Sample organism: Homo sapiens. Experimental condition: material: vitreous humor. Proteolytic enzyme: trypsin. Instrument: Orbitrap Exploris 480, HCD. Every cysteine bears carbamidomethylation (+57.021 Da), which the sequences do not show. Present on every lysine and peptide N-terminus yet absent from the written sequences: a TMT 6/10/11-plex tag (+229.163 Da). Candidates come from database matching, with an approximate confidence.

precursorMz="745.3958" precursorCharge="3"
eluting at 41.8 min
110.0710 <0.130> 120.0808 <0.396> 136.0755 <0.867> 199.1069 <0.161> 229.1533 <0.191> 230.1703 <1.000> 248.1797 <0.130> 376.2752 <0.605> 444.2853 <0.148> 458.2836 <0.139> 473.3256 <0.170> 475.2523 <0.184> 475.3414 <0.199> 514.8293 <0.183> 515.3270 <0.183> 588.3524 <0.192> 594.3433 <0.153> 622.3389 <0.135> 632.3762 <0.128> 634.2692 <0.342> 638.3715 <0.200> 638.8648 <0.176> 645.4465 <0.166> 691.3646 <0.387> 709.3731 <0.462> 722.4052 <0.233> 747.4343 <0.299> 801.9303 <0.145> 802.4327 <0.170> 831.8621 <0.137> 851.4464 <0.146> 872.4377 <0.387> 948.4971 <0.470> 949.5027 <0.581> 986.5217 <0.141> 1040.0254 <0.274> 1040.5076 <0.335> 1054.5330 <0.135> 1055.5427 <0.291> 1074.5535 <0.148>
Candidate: YAASSYLSLTPEQW(diox)K
Confidence in the match: 90%
PTMs: dioxidation on W14; Theoretical neutral mass: 2233.1672 Da; Backbone bonds with an ion: 8 of 14; Measured neutral mass: 2233.166 Da
Peak labels: imm. Y 136.0755, intact tag 230.1703, y1 376.2752, y2 594.3433, b4 622.3389, b5-H2O 691.3646, b5 709.3731, y3 722.4052, y4 851.4464, b6 872.4377, y5 948.4971, b8-H2O 1054.5330